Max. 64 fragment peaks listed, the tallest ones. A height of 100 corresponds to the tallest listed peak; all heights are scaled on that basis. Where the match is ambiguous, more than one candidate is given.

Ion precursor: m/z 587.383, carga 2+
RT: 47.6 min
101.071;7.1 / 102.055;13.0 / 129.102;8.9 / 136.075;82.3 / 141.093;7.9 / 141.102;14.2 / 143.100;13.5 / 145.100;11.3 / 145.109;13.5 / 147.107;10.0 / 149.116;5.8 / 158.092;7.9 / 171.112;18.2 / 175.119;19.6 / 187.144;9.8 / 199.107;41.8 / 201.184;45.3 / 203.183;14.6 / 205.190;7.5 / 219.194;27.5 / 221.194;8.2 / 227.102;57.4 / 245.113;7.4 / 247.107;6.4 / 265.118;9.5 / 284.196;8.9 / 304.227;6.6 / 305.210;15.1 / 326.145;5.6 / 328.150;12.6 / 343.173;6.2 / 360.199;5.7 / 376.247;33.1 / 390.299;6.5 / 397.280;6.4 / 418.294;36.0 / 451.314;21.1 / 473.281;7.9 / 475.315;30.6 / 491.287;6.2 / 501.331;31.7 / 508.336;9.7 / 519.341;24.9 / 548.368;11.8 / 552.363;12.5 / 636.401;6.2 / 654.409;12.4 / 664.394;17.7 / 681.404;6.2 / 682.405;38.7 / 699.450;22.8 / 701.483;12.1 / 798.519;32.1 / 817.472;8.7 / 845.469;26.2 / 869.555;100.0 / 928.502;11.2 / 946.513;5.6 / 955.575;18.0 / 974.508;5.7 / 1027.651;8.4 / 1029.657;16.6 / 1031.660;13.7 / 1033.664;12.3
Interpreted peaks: y1 +R at 175.119, y3 +QG at 360.199, y4 +L at 473.281, y6 +IL at 699.450, y7 +V at 798.519, b1 +[iTRAQ8plex]-A at 376.247, b2 +V at 475.315, b4 +IL at 701.483, y1-NH3 at 158.092, y3-NH3 at 343.173, imm. Q at 101.071, cleaved tag at 305.210
Peptide candidates:
1. [iTRAQ8plex]-AVILLQGR, 98%
PTMs: an iTRAQ 8-plex tag on the N-terminus | Share of listed intensity explained: 18% | Bonds covered: 5 of 7

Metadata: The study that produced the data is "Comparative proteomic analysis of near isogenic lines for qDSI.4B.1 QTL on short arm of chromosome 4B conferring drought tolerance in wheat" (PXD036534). In terms of species, the sample is from Triticum aestivum. Protease: trypsin. Spectra from Q Exactive HF.